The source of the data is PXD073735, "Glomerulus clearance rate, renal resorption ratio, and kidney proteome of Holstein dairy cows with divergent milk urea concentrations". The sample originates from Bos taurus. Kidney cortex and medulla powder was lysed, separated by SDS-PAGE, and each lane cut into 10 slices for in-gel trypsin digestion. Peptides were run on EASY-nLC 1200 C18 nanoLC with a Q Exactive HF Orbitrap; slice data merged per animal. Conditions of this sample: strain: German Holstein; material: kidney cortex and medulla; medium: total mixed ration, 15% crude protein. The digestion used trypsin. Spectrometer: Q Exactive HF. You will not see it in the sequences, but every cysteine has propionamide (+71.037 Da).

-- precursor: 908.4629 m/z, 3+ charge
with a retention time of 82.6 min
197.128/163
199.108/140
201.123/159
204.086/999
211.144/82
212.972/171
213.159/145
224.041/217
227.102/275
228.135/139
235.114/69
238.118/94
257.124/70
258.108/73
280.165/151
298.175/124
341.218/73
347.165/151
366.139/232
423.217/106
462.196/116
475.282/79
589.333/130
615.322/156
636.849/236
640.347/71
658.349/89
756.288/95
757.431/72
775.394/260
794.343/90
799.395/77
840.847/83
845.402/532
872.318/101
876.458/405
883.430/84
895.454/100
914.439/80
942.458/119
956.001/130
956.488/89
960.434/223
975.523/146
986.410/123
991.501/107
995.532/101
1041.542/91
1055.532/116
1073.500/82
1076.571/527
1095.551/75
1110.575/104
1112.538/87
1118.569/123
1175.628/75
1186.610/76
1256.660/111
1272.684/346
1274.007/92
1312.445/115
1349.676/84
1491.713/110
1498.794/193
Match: VTLGCLVSSYMPEPVTVTWNSGALK [good]
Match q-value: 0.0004 | Observed mass: 2722.367 Da | Specificity: one end was not made by the enzyme | Order not fixed by the main ion series: V1-T2, L3-L6, S8-M11, P12-E13, T18-W19, S21-K25
Annotation:
b2 201.123
int PVT-H2O 280.165
int PVT 298.175
y5 475.282
y6 589.333
y12++ 636.849
b6-H2O 640.347
b6 658.349
b7 757.431
y8 876.458
y9 975.523
y10 1076.571
y11 1175.628
y12 1272.684
y14 1498.794